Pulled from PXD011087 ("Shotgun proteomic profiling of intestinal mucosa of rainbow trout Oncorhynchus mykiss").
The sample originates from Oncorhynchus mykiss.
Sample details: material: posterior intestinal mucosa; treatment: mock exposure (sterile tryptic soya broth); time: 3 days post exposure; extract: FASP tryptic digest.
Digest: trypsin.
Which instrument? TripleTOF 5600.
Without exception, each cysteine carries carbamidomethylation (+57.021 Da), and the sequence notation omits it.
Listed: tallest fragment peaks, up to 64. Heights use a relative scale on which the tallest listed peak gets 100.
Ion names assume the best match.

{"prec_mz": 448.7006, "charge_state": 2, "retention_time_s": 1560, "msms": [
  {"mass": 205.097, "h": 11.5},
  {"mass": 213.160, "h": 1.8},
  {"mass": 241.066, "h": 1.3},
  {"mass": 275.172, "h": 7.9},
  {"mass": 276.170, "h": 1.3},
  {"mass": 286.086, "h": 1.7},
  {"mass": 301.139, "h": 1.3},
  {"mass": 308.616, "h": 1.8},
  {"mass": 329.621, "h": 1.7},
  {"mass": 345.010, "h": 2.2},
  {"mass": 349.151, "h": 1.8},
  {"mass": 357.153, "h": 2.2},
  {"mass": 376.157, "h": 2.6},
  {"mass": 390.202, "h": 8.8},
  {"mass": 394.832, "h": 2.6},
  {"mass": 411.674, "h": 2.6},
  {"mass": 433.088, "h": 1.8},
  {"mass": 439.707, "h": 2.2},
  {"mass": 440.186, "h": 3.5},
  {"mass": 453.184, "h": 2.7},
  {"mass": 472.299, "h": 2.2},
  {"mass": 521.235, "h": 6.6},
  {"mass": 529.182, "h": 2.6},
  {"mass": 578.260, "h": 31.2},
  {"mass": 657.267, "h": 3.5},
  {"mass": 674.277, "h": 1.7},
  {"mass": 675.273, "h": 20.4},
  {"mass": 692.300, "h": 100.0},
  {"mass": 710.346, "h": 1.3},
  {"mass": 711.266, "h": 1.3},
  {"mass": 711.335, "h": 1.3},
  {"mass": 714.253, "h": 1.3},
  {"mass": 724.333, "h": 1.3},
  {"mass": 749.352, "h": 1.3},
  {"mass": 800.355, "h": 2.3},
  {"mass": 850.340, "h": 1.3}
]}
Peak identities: 692.300 [y7+]; 578.260 [y6+]; 675.273 [y7-NH3+]; 205.097 [b2+]; 390.202 [y4+]; 275.172 [y3+]; 521.235 [y5+]; 440.186 [p-NH3++]; 411.674 [y8-NH3++]; 376.157 [b4+]
Rank 1: GFNGMDGAK
How sure: 99%
Lower-ranked matches: -
Modifications: none | Molecular formula: C37H57N11O13S | Precursor error: +0.9 ppm | Intensity explained: 80% | Bonds covered: 5 of 8 | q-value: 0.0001 | Residues the ladder does not order: G1-F2, G7-K9